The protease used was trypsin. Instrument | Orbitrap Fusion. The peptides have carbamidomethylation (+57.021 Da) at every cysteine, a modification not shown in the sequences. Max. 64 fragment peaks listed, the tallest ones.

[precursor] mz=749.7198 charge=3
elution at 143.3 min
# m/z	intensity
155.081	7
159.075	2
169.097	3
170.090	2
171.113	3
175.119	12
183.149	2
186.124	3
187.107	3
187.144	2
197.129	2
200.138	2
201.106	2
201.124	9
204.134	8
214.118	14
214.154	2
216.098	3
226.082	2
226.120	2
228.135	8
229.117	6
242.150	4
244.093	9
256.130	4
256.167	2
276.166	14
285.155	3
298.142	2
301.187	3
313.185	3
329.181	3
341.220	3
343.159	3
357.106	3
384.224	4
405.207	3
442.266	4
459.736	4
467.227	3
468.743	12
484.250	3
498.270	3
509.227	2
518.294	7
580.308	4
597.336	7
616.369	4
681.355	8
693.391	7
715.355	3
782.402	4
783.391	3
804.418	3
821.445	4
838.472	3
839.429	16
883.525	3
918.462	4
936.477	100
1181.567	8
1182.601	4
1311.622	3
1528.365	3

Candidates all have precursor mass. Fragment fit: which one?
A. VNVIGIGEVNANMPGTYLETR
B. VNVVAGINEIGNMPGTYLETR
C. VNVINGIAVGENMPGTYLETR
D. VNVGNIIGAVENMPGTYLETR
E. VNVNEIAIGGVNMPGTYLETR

D, VNVGNIIGAVENMPGTYLETR.

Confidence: 99%
Assignments:
ion	m/z
int PG	155.081
int GT	159.075
int IG	171.113
y1	175.119
a2	186.124
int NI-CO	200.138
int VE-CO	201.124
b2	214.118
int EN-CO	216.098
int EN-H2O	226.082
int NI	228.135
int VE	229.117
int IGA	242.150
int EN	244.093
int PGT	256.130
y2	276.166
int GNI	285.155
b3	313.185
int NII	341.220
int VEN	343.159
int VGNI	384.224
y3	405.207
y8-H2O 2+	459.736
b5-NH3	467.227
y8 2+	468.743
b5	484.250
y4	518.294
b6-NH3	580.308
b6	597.336
y5	681.355
b7-NH3	693.391
y6	782.402
b9-NH3	821.445
b9	838.472
y7	839.429
y8-H2O	918.462
y8	936.477
y10	1181.567